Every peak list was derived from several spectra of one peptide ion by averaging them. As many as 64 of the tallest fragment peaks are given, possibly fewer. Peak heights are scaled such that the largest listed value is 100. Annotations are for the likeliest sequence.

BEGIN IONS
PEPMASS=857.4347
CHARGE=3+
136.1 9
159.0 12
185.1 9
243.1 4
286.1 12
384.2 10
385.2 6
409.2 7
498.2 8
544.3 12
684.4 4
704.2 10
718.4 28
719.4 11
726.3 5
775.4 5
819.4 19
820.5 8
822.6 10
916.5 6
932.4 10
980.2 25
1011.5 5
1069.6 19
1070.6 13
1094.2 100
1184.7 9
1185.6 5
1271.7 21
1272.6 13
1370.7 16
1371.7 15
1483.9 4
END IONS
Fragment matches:
- 409.2: y3 +AYR
- 718.4: y6 +PVL
- 819.4: y7 +T
- 932.4: y8 +L
- 1069.6: y9 +H
- 1184.7: y10 +D
- 1271.7: y11 +S
- 1370.7: y12 +V
- 1483.9: y13 +I
- 822.6: y14++ +C(+57.02)
- 980.2: y16++ +WE
- 1094.2: y18++ +PM
- 384.2: b4
- 544.3: b9++
- 136.1: imm Y
- 159.0: imm W
- 719.4: y6 iso1
- 820.5: y7 iso1
- 1070.6: y9 iso1
- 1185.6: y10 iso1
- 1272.6: y11 iso1
- 1371.7: y12 iso1
Peptide: GNLVPMWEC(+57.02)IVSDHLTPVLAYR, very strong, 99%
Modifications: carbamidomethylation on C9; Monoisotopic mass: 2569.2821 Da; Backbone bonds with an ion: 12 of 21; Order not shown by the fragments: G1-V4, P5-M6, W7-E8, P17-L19, A20-R22

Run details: The specimen is from Zea mays. Fragmentation = HCD. Expect fragment mass errors of up to 0.5 m/z.